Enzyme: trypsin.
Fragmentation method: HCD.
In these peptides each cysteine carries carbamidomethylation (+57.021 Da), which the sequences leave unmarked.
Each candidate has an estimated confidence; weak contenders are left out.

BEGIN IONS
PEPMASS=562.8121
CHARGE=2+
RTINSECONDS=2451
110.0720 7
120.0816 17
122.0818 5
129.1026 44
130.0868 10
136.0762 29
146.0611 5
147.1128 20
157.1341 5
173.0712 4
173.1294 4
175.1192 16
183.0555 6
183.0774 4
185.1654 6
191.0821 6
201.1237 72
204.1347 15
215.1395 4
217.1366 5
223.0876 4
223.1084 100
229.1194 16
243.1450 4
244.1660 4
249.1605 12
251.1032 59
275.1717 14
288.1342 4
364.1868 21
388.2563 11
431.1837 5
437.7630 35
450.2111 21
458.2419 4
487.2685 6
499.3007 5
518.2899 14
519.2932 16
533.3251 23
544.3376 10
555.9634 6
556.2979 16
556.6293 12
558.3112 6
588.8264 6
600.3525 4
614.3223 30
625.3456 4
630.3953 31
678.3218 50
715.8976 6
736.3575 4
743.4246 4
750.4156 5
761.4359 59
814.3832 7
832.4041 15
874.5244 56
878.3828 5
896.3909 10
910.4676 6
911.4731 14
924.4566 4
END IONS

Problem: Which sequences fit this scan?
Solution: SYLMNKLAGK
Match probability: 0.99
Other contenders: none

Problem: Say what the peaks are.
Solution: 129.1026 y1-H2O; 130.0868 y1-NH3; 136.0762 Y immonium; 147.1128 y1; 204.1347 y2; 223.1084 a2; 243.1450 NK internal; 251.1032 b2; 275.1717 y3; 364.1868 b3; 388.2563 y4; 437.7630 y8^2; 487.2685 LMNK internal; 519.2932 y9^2; 630.3953 y6; 761.4359 y7; 874.5244 y8

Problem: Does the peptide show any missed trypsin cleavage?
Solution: The enzyme failed to cut after K6, giving a count of 1.

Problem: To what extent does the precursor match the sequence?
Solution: Error in ppm: +3.3 (calculated m/z 562.8103).

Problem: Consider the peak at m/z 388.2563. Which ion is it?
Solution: Identity of m/z 388.2563: y4 - the last 4 residues (LAGK), charge 1+.